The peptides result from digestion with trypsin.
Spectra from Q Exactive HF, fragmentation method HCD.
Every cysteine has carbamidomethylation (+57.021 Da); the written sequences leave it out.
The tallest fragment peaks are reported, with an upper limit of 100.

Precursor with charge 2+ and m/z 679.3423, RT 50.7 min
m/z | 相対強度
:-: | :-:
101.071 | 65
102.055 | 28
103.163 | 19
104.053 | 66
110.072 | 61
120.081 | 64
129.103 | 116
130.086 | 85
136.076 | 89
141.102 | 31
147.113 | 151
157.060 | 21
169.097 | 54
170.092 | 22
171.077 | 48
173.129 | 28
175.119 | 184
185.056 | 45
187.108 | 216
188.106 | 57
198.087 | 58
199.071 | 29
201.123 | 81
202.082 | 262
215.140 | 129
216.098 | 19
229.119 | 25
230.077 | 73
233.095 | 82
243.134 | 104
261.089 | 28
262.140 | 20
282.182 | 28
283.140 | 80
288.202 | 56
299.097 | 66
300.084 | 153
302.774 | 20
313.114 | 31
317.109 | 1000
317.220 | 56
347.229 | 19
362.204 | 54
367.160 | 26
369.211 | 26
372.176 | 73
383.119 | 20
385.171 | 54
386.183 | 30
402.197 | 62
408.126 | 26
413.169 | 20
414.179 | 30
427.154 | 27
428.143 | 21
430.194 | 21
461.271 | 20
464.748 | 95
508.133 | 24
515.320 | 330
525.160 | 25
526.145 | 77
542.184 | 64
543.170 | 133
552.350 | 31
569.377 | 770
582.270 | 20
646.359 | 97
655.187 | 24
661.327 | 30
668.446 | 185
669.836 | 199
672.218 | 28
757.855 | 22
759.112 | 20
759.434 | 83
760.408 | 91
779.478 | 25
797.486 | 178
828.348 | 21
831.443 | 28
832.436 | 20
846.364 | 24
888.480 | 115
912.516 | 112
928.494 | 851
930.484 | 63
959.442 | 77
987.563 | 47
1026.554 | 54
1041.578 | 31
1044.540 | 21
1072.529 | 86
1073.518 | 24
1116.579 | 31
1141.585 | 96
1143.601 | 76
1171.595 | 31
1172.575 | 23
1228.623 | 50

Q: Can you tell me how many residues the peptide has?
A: 13 residues in total.

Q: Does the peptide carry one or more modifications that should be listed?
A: No, none.

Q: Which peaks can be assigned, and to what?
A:
- 147.113: y1 +K
- 347.229: y3 +SL
- 515.320: y5 +PA
- 646.359: y6 +M
- 760.408: y7 +N
- 831.443: y8 +A
- 928.494: y9 +P
- 464.748: y9^2
- 1041.578: y10 +L
- 202.082: b2 +SN
- 317.109: b3 +D
- 430.194: b4 +L
- 129.103: y1-H2O
- 130.086: y1-NH3
- 185.056: b2-NH3
- 299.097: b3-H2O
- 300.084: b3-NH3
- 413.169: b4-NH3
- 402.197: a4
- 282.182: internal-LPA
- 283.140: internal-PAN
- 369.211: internal-PASL
- 414.179: internal-PANM
- 582.270: internal-PANMPA
- 104.053: imm M

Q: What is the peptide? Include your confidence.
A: SNDLPANMPASLK
Reliability: firm
Alternative assignments: n/a
Likely interfering peptide: LEEVELNAVAGSK, charge 2, m/z 679.86; its peaks: b2 243.134, y4 362.204, b3 372.176, y5 461.271, y8 759.434, y9 888.480